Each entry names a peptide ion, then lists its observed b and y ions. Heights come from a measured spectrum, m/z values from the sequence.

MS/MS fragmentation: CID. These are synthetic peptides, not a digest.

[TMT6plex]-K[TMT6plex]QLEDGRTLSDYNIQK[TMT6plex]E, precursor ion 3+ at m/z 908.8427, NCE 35
505.318 6.0 y2 | 536.824 4.0 b5^2+ | 587.428 5.0 b1 | 613.317 2.0 y8^2+ | 633.377 4.0 y3 | 643.385 3.0 b7^2+ | 693.909 2.0 b8^2+ | 715.487 3.0 b2 | 746.461 5.0 y4 | 750.451 6.0 b9^2+ |
793.967 2.0 b10^2+ | 798.433 2.0 y11^2+ | 826.944 100.0 y12^2+ | 828.571 13.0 b3 | 851.480 86.0 b11^2+ | 860.504 7.0 y5 | 884.457 11.0 y13^2+ | 933.012 2.0 b12^2+ | 957.613 7.0 b4 | 990.034 4.0 b13^2+ |
1005.521 1.0 y15^2+ | 1023.567 45.0 y6 | 1046.576 2.0 b14^2+ | 1069.550 3.0 y16^2+ | 1072.640 54.0 b5 | 1110.605 6.0 b15^2+ | 1138.594 2.0 y7 | 1225.626 3.0 y8 | 1285.763 16.0 b7 | 1338.710 2.0 y9 |
1439.758 3.0 y10 | 1586.927 1.0 b10 | 1652.880 2.0 y12 | 1701.954 1.0 b11

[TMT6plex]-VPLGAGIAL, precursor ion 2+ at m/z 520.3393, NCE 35
203.139 31.6 y2 | 329.239 36.9 b1 | 373.245 5.3 y4 | 501.303 10.5 y6 | 539.375 15.8 b3 | 667.434 15.8 b5 | 711.440 63.2 y8 | 724.456 52.6 b6 | 837.540 100.0 b7

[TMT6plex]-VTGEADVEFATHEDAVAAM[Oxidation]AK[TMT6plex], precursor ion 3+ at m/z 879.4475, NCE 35
329.239 2.8 b1 | 376.276 16.7 y1 | 430.286 2.8 b2 | 447.313 16.7 y2 | 575.802 2.8 y9^2+ | 594.348 11.1 y3 | 616.350 8.3 b4 | 644.332 13.9 y10^2+ | 665.385 27.8 y4 | 687.387 2.8 b5 |
694.856 5.6 y11^2+ | 730.374 8.3 y12^2+ | 736.422 58.3 y5 | 743.872 13.9 b12^2+ | 802.414 27.8 b6 | 803.908 27.8 y13^2+ | 808.394 27.8 b13^2+ | 835.491 25.0 y6 | 865.907 30.6 b14^2+ | 868.430 2.8 y14^2+ |
901.483 88.9 b7 | 906.528 13.9 y7 | 917.964 13.9 y15^2+ | 950.960 100.0 b16^2+ | 986.479 41.7 b17^2+ | 1010.996 5.6 y17^2+ | 1021.555 38.9 y8 | 1021.997 30.6 b18^2+ | 1030.525 22.2 b8 | 1095.515 11.1 b19^2+ |
1131.033 16.7 b20^2+ | 1150.598 22.2 y9 | 1154.552 8.3 y20^2+ | 1177.594 11.1 b9 | 1248.631 11.1 b10 | 1287.656 5.6 y10 | 1349.679 16.7 b11 | 1388.704 2.8 y11 | 1459.741 2.8 y12

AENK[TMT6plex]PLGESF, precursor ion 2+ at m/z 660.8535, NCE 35
253.118 12.0 y2 | 382.161 2.0 y3 | 439.182 4.0 y4 | 441.766 2.0 b6^2+ | 470.277 3.0 b7^2+ | 503.792 6.0 y7^2+ | 534.798 86.0 b8^2+ | 552.266 3.0 y5 | 560.814 21.0 y8^2+ | 578.314 82.0 b9^2+ |
625.335 3.0 y9^2+ | 649.319 84.0 y6 | 672.388 100.0 b4 | 769.441 1.0 b5 | 882.525 31.0 b6 | 939.546 9.0 b7 | 1006.577 4.0 y7 | 1068.589 18.0 b8 | 1120.620 2.0 y8

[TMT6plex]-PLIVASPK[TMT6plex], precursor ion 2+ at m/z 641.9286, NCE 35
316.202 1.0 y4^2+ | 376.276 24.0 y1 | 440.307 50.0 b2 | 473.328 83.0 y2 | 478.821 2.0 y7^2+ | 553.391 100.0 b3 | 560.361 39.0 y3 | 631.398 54.0 y4 | 652.460 45.0 b4 | 723.497 43.0 b5 |
730.466 81.0 y5 | 810.529 42.0 b6 | 843.550 29.0 y6 | 907.581 4.0 b7 | 956.634 8.0 y7

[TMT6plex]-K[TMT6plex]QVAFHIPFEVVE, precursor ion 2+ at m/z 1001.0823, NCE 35
475.240 2.0 y4 | 558.790 1.0 y9^2+ | 585.363 46.0 b6^2+ | 587.428 6.0 b1 | 641.905 51.0 b7^2+ | 690.432 2.0 b8^2+ | 715.487 5.0 b2 | 719.361 27.0 y6 | 763.966 10.0 b9^2+ | 814.555 15.0 b3 |
828.487 52.0 b10^2+ | 832.445 7.0 y7 | 878.022 71.0 b11^2+ | 885.592 14.0 b4 | 927.556 71.0 b12^2+ | 969.504 15.0 y8 | 1032.661 19.0 b5 | 1116.572 2.0 y9 | 1169.719 59.0 b6 | 1187.609 2.0 y10 |
1282.804 100.0 b7 | 1286.678 1.0 y11

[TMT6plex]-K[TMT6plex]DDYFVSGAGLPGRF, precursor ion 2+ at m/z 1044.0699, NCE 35
476.262 15.0 y4 | 587.428 17.0 b1 | 589.346 3.0 y5 | 646.367 6.0 y6 | 657.361 2.0 b7^2+ | 685.871 4.0 b8^2+ | 693.346 8.0 y13^2+ | 702.455 52.0 b2 | 717.404 4.0 y7 | 721.390 13.0 b9^2+ |
749.901 31.0 b10^2+ | 774.426 11.0 y8 | 806.443 9.0 b11^2+ | 817.482 100.0 b3 | 861.458 19.0 y9 | 883.480 4.0 b13^2+ | 960.526 10.0 y10 | 961.530 64.0 b14^2+ | 980.545 12.0 b4 | 1107.595 7.0 y11 |
1127.614 12.0 b5 | 1226.682 14.0 b6 | 1270.658 99.0 y12 | 1313.714 5.0 b7 | 1370.736 4.0 b8 | 1385.685 56.0 y13 | 1441.773 8.0 b9 | 1498.794 13.0 b10 | 1500.712 16.0 y14 | 1611.878 22.0 b11

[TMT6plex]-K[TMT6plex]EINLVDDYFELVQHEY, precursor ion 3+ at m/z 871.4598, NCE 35
358.739 3.5 b2^2+ | 394.701 2.4 y6^2+ | 415.281 2.4 b3^2+ | 448.183 10.6 y3 | 472.302 15.3 b4^2+ | 528.845 15.3 b5^2+ | 576.241 3.5 y4 | 578.379 10.6 b6^2+ | 587.428 1.2 b1 | 635.892 37.7 b7^2+ |
675.310 4.7 y5 | 693.406 65.9 b8^2+ | 716.471 2.4 b2 | 774.937 32.9 b9^2+ | 788.394 7.1 y6 | 829.555 2.4 b3 | 835.391 1.2 y13^2+ | 848.472 21.2 b10^2+ | 912.993 100.0 b11^2+ | 917.436 3.5 y7 |
943.598 1.2 b4 | 969.535 82.4 b12^2+ | 1019.069 44.7 b13^2+ | 1056.682 2.4 b5 | 1064.505 4.7 y8 | 1083.098 45.9 b14^2+ | 1151.628 2.4 b15^2+ | 1155.750 2.4 b6 | 1227.568 8.2 y9 | 1270.777 1.2 b7 |
1342.595 4.7 y10 | 1385.804 1.2 b8 | 1457.622 3.5 y11 | 1556.690 1.2 y12

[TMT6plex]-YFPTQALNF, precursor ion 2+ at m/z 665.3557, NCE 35
280.129 37.7 y2 | 393.234 16.4 b1 | 464.250 9.8 y4 | 540.302 41.0 b2 | 592.309 13.1 y5 | 637.355 9.8 b3 | 738.402 13.1 b4 | 790.409 16.4 y7 | 866.461 39.4 b5 | 937.498 59.0 b6 |
1050.582 100.0 b7 | 1164.625 3.3 b8

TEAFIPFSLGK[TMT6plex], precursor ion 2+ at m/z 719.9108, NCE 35
231.098 2.0 b2 | 302.135 4.0 b3 | 376.276 8.0 y1 | 433.297 18.0 y2 | 439.271 5.0 y6^2+ | 449.203 11.0 b4 | 495.813 3.0 y7^2+ | 546.381 6.0 y3 | 562.287 37.0 b5 | 569.347 2.0 y8^2+ |
604.866 6.0 y9^2+ | 633.413 5.0 y4 | 659.340 2.0 b6 | 780.482 2.0 y5 | 806.408 2.0 b7 | 877.534 100.0 y6 | 893.440 3.0 b8 | 990.619 5.0 y7 | 1006.524 9.0 b9 | 1063.546 3.0 b10 |
1137.687 1.0 y8 | 1208.724 1.0 y9

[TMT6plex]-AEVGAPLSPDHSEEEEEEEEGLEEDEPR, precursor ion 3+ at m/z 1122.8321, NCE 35
323.146 2.6 y5^2+ | 401.214 15.4 y3 | 430.250 23.1 b2 | 472.720 7.7 y8^2+ | 516.241 10.3 y4 | 529.318 20.5 b3 | 586.340 28.2 b4 | 601.762 3.8 y10^2+ | 645.284 29.5 y5 | 652.346 30.8 b11^2+ |
657.377 89.7 b5 | 695.862 21.8 b12^2+ | 754.430 14.1 b6 | 760.383 16.7 b13^2+ | 774.326 51.3 y6 | 795.326 2.6 y13^2+ | 824.904 19.2 b14^2+ | 859.847 3.8 y14^2+ | 867.514 38.5 b7 | 887.411 15.4 y7 |
889.426 47.4 b15^2+ | 924.369 6.4 y15^2+ | 944.432 70.5 y8 | 953.947 26.9 b16^2+ | 954.546 100.0 b8 | 988.890 6.4 y16^2+ | 1018.468 79.5 b17^2+ | 1032.406 6.4 y17^2+ | 1051.599 3.8 b9 | 1073.475 75.6 y9 |
1082.990 66.7 b18^2+ | 1100.935 60.3 y18^2+ | 1147.511 7.7 b19^2+ | 1158.449 1.3 y19^2+ | 1166.625 46.1 b10 | 1202.517 38.5 y10 | 1206.975 52.6 y20^2+ | 1212.032 98.7 b20^2+ | 1240.543 26.9 b21^2+ | 1250.491 30.8 y21^2+ |
1297.085 25.6 b22^2+ | 1303.684 19.2 b11 | 1331.560 30.8 y11 | 1355.560 24.4 y23^2+ | 1361.606 62.8 b23^2+ | 1390.716 2.6 b12 | 1391.078 2.6 y24^2+ | 1419.589 7.7 y25^2+ | 1426.128 33.3 b24^2+ | 1460.602 20.5 y12 |
1469.123 15.4 y26^2+ | 1483.641 61.5 b25^2+ | 1519.759 9.0 b13 | 1533.645 5.1 y27^2+ | 1548.162 52.6 b26^2+ | 1589.645 26.9 y13 | 1648.802 1.3 b14 | 1718.688 16.7 y14 | 1777.844 3.8 b15 | 1847.730 10.3 y15 |
1976.773 2.6 y16